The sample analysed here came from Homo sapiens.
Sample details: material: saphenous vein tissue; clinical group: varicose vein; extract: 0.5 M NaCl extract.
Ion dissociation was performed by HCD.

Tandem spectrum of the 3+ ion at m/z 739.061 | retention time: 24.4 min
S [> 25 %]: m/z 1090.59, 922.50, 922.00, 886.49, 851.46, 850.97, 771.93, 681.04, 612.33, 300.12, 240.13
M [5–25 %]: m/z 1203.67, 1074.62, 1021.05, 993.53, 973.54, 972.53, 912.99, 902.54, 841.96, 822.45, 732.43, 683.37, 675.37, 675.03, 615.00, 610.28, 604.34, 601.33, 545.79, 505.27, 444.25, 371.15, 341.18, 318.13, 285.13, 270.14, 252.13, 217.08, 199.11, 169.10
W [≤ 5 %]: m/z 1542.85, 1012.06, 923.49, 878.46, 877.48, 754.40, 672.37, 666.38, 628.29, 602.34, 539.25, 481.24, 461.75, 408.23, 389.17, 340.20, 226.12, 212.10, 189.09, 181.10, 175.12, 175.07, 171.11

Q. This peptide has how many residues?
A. Number of residues: 23.

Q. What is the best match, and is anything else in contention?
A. {"SSPTAAGTPNKETAGLKVGVSSR": 0.99}

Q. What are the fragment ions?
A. 175.07 [b2]; 175.12 [y1]; 252.13 [PTA-18 internal]; 270.14 [PTA internal]; 340.20 [PNK internal]; 341.18 [PTAA internal]; 505.27 [y5]; 602.34 [y12^2+]; 604.34 [y6]; 666.38 [y13^2+]; 681.04 [y21^3+]; 732.43 [y7]; 771.93 [y15^2+]; 822.45 [y16^2+]; 841.96 [y17-18^2+]; 850.97 [y17^2+]; 877.48 [y18-18^2+]; 886.49 [y18^2+]; 902.54 [y9]; 912.99 [y19-18^2+]; 922.00 [y19^2+]; 922.50 [y19^2+ M+1]; 972.53 [y20^2+]; 1012.06 [y21-18^2+]; 1074.62 [y11]; 1203.67 [y12]; 1542.85 [y15]